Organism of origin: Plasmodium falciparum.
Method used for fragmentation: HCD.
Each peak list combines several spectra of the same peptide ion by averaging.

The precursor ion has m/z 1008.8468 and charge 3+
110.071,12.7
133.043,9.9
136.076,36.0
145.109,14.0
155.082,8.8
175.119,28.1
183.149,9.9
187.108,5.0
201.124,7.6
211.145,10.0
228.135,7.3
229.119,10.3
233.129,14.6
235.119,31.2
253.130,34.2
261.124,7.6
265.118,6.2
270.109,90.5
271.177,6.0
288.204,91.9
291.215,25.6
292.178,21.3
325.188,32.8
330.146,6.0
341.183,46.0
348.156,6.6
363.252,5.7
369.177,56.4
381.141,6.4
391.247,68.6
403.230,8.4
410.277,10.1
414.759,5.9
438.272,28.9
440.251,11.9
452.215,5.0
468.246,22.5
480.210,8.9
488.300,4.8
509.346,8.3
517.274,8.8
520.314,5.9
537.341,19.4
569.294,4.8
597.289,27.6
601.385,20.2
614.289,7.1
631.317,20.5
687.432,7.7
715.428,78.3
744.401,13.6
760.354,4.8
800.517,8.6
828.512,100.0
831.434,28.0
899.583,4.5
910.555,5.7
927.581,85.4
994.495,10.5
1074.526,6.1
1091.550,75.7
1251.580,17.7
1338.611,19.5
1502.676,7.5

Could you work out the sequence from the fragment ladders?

The 3+ precursor at m/z 1008.8468 corresponds to a neutral mass of 3023.519 Da.

The y ions, taken from the C-terminus, build up from water plus a proton (19.018):
y1 175.119: +156.101 = R
y2 288.204: +113.085 = L/I
y3 403.230: +115.026 = D
y4 517.274: +114.044 = N
y5 631.317: +114.043 = N
y6 744.401: +113.084 = L/I
y7 831.434: +87.033 = S
y8 994.495: +163.061 = Y
y9 1091.550: +97.055 = P
y ion 1251.580: +160.030 = possibly C + G
y ion 1338.611: +87.031 = S
MH+ - last y ion: 1685.91 = a gap (residues unknown)

We read the b series from the N-terminus, starting from a proton (1.007):
b1 292.178: +291.171 = F with the terminal +144.10
b2 391.247: +99.069 = V
b3 488.300: +97.053 = P
b4 601.385: +113.085 = L/I
b5 715.428: +114.043 = N
b6 828.512: +113.084 = L/I
b7 927.581: +99.069 = V

Between the cleavages of b 927.581 and y 1338.611, by the precursor mass: 759.34 = a gap (residues unknown)

Sequence with mass gaps: [iTRAQ4plex]-FVPLNLV[759.34]S[160.030]PYSLNNDLR. L is written for L/I.

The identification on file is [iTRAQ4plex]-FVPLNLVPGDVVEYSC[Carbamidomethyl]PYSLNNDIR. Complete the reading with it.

759.34: PGDVVEY, 759.344 by calculation
160.030: C[Carbamidomethyl], 160.031 by calculation
Peptide mass: 3023.518 Da (calculated).

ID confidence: 99%
Peak labels:
  828.512 b6
  288.204 y2
  270.109 PGD internal
  927.581 b7
  715.428 b5
  1091.550 y9
  391.247 b2
  369.177 VPGD internal
  136.076 imm. Y
  325.188 PLN internal
  438.272 PLNL internal
  175.119 y1
  831.434 y7
  597.289 PGDVVE internal
  468.246 PGDVV internal
  292.178 b1
  631.317 y5
  601.385 b4
  1338.611 y11
  537.341 PLNLV internal
  1251.580 y10
  233.129 PY-CO internal
  145.109 cleaved tag
  744.401 y6
  994.495 y8
  229.119 VE internal
  211.145 PL internal
  183.149 PL-CO internal
  133.043 imm. C(cam)
  155.082 PG internal
  517.274 y4
  800.517 a6
  403.230 y3
  687.432 a5
  261.124 PY internal
  201.124 SL internal
  228.135 LN internal
  614.289 y5-NH3
  348.156 PYS internal
  1074.526 y9-NH3
  330.146 PYS-H2O internal
  271.177 y2-NH3
  363.252 a2
  910.555 b7-NH3
  488.300 b3
  899.583 a7